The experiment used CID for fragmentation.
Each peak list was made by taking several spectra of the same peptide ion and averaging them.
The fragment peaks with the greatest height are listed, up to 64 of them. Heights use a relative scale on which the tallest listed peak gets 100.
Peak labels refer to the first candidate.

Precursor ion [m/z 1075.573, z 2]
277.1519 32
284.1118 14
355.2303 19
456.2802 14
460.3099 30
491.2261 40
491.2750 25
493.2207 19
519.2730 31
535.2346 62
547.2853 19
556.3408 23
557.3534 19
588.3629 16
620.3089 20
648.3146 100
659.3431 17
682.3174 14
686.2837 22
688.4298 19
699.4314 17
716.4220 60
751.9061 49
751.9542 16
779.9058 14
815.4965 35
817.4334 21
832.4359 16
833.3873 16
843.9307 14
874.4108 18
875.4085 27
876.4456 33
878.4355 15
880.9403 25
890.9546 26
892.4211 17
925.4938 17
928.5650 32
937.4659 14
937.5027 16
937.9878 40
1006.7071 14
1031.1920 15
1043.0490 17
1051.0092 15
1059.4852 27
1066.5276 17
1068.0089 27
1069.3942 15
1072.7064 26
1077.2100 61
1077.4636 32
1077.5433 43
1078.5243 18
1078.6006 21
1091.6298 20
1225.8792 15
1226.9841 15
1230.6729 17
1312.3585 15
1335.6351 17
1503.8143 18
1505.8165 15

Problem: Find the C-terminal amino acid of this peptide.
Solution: Lysine (K).

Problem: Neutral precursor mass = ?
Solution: Multiplying (m/z − 1.00728) by 2 gives a neutral mass of 2149.131 Da.

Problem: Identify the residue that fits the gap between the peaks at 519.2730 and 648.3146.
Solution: With a residue mass of 129.0426, glutamate (E) matches the gap of 129.0416.

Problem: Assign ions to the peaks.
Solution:
  648.3146 b5
  535.2346 int(YLEE)
  716.4220 y6
  751.9061 y13^2
  815.4965 y7
  928.5650 y8
  277.1519 b2
  519.2730 b4
  460.3099 y4
  1059.4852 b9
  491.2750 a4
  880.9403 y15^2
  1091.6298 y9
  355.2303 int(QLL)
  874.4108 b7
  1335.6351 b11
  588.3629 y5
  937.5027 y16^2

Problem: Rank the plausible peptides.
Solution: IYLEEPEGQYLVQQLLSK
Confidence: 0.99
Other candidates: none close

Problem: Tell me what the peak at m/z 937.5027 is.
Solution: m/z 937.5027 is y16^2: the last 16 residues (LEEPEGQYLVQQLLSK), charge 2+.

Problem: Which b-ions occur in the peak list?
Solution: b2, b4, b5, b7, b9 and b11.